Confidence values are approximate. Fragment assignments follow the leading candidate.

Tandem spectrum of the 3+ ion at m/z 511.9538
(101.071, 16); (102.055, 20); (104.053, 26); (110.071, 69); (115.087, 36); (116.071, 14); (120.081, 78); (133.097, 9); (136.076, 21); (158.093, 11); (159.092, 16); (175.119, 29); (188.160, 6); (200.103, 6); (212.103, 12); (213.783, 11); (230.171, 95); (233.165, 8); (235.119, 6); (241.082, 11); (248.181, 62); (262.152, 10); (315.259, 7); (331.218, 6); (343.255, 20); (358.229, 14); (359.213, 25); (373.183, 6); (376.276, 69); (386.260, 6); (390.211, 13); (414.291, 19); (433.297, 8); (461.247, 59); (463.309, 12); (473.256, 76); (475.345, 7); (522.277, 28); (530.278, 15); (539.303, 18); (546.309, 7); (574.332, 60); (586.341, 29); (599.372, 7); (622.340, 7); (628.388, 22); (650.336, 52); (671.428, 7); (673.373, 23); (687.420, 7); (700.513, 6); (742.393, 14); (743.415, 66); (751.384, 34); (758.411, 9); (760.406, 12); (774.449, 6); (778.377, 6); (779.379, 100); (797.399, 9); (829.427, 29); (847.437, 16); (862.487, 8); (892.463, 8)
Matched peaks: cleaved tag (230.171), b2 (473.256), y5 (574.332), y4 (461.247), b6-H2O (829.427), y1 (175.119), b3 (586.341), b4 (673.373), b6 (847.437), imm Q (101.071), b1 (358.229), b5-H2O (742.393), y3 (390.211), b5 (760.406), y1-NH3 (158.093), y2 (262.152), y6 (687.420), y7 (774.449), y3-NH3 (373.183)
Peptide matches:
  (tmt)-QDLSSSILAQSR (very high)
Modifications: a TMT 6/10/11-plex tag on the N-terminus; Explained intensity: 34%; Bonds covered: 11 of 11; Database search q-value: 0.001; Source protein: Perilipin-3 (PLIN3, O60664); Protein's organism: Homo sapiens; Neutral mass: 1532.840 Da; Peptide ends: one end was not made by the enzyme; Residues the ladder does not order: none

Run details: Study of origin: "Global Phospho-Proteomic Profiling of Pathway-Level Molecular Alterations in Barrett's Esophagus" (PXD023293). This sample is of Homo sapiens origin. Conditions of this sample: material: esophageal biopsy; multiplexed: Barrett's esophagus, paired adjacent normal and non-Barrett's control biopsies. Proteolysis was carried out with trypsin. Instrument used: Q Exactive HF-X. The software merged each recognised isotope cluster into one peak at charge 1.